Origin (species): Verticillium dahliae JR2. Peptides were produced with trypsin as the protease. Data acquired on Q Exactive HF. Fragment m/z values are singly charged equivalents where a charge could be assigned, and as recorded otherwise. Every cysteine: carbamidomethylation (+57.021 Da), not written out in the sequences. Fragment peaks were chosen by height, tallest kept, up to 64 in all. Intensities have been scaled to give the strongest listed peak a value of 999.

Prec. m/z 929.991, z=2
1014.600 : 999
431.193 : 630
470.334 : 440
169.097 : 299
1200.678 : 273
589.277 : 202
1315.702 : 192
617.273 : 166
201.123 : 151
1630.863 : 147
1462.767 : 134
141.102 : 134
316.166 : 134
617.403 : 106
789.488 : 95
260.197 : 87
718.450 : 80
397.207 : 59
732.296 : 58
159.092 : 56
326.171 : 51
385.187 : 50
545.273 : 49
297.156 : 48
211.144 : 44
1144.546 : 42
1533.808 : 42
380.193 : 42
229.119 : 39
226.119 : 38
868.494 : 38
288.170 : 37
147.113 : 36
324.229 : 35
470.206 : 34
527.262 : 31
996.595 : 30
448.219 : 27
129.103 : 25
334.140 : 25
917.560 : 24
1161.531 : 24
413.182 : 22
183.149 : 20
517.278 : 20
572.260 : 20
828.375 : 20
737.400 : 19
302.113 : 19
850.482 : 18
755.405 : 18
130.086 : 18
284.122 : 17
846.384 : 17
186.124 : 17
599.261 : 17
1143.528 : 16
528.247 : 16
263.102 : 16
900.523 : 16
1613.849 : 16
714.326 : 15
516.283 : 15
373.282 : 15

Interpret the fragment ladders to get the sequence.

The precursor has m/z 929.991 and charge 2+, which gives a neutral mass of 1857.967 Da.

Take water plus a proton (19.018) as the start and read the y series from the C-terminus:
y1 147.113: +128.095 = K
y2 260.197: +113.084 = L/I
y3 373.282: +113.085 = L/I
y4 470.334: +97.052 = P
y5 617.403: +147.069 = F
y6 718.450: +101.047 = T
y7 789.488: +71.038 = A
y9 1014.600: +225.112 = a gap that fits P + Q (order open)
y10 1200.678: +186.078 = W
y11 1315.702: +115.024 = D
y12 1462.767: +147.065 = F
y13 1533.808: +71.041 = A
y14 1630.863: +97.055 = P
From the final y ion to the whole peptide (MH+): 228.11 = a gap that fits D + L/I, or E + V, or M + P (order open)

b series (read from the N-terminus; start 1.007, a proton):
b2 229.119: +228.112 = a gap that fits D + L/I, or E + V, or M + P (order open)
b3 326.171: +97.052 = P
b4 397.207: +71.036 = A

These singly charged ions give only part of the sequence: <gap 228.112>PAFDW<gap 225.112>ATFPLLK. Any L could be I.

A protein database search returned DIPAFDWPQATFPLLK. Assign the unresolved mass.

DI weighs 228.111, for the gap of 228.112.
PQ weighs 225.111, for the gap of 225.112.
Its calculated mass is 1857.967 Da, and the precursor gives 1857.967.

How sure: firm
Identified fragments: 129.103 [y1-H2O], 130.086 [y1-NH3], 141.102 [int(PA-CO)], 147.113 [y1], 159.092 [imm(W)], 169.097 [int(PA)], 183.149 [int(IP-CO)], 201.123 [a2], 211.144 [int(IP)], 226.119 [int(PQ)], 229.119 [b2], 260.197 [y2], 263.102 [int(FD)], 297.156 [int(PQA)], 302.113 [int(DW)], 316.166 [int(PAF)], 324.229 [int(PLL)], 326.171 [b3], 334.140 [int(AFD)], 373.282 [y3], 397.207 [b4], 431.193 [int(PAFD)], 448.219 [int(QATF)], 470.334 [y4], 545.273 [int(PQATF)], 617.273 [int(PAFDW)], 617.403 [y5], 714.326 [int(PAFDWP)], 718.450 [y6], 789.488 [y7], 900.523 [y8-NH3], 996.595 [y9-H2O], 1014.600 [y9], 1200.678 [y10], 1315.702 [y11], 1462.767 [y12], 1533.808 [y13], 1613.849 [y14-NH3], 1630.863 [y14]